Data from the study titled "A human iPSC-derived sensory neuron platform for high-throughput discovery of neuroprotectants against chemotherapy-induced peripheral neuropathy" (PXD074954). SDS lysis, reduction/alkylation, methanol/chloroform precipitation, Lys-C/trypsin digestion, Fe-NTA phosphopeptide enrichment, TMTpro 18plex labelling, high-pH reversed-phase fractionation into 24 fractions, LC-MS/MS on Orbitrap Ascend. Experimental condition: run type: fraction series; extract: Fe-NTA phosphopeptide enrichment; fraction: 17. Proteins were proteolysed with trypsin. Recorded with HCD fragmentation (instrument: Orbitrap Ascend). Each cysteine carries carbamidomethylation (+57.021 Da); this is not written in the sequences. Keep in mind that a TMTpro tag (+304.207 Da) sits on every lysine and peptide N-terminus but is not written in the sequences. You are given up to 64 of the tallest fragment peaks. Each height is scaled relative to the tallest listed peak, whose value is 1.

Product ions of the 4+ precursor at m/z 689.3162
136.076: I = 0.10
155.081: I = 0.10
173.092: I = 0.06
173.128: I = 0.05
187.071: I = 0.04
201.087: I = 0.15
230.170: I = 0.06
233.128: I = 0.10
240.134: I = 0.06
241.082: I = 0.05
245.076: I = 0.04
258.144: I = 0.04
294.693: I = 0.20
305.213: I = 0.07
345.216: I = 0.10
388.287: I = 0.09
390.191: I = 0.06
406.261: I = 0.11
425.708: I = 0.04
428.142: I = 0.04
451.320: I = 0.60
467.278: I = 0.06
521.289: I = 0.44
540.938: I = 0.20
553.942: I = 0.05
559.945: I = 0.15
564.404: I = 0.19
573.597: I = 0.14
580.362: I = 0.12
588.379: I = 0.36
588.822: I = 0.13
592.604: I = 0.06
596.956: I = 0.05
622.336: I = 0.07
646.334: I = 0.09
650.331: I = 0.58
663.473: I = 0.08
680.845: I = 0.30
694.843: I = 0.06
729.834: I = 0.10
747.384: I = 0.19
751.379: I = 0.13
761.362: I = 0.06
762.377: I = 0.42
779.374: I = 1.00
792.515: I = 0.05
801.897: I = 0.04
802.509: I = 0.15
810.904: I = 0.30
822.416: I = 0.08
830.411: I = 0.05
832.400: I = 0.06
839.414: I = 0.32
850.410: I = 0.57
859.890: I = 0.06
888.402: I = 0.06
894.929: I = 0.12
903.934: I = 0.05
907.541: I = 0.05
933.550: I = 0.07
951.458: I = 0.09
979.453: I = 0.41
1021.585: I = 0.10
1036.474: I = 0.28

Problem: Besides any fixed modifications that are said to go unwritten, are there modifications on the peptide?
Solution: Yes. Present: phosphorylation on S10.

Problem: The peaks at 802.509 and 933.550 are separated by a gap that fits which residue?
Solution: The spacing comes out at 131.041. That corresponds to methionine (M), residue mass 131.040.

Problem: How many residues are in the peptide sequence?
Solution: Number of residues: 18.

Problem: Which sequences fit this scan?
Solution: TDEEAEGPYS(ph)DNEMLTHK
Conf.: 99%

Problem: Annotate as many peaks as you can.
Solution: y1 (451.320); y2 (588.379); y2^2+ (294.693); y3^2+ (345.216); y4 (802.509); y5 (933.550); y5^2+ (467.278); y7^2+ (588.822); y8^2+ (646.334); y9^2+ (729.834); y11^2+ (859.890); y11^3+ (573.597); y12^2+ (888.402); y12^3+ (592.604); b1 (406.261); b2 (521.289); b3 (650.331); b4 (779.374); b5 (850.410); b6 (979.453); b7 (1036.474); y9-98^2+ (680.845); y10-98^2+ (762.377); y11-98^2+ (810.904); y12-98^2+ (839.414); y13-98^2+ (903.934); b4-18 (761.362); b5-18 (832.400); a3 (622.336); a4 (751.379); a5 (822.416); a6 (951.458); GP internal (155.081); EA-28 internal (173.092); EG internal (187.071); EA internal (201.087); DE internal (245.076); immonium Y (136.076); intact tag (305.213)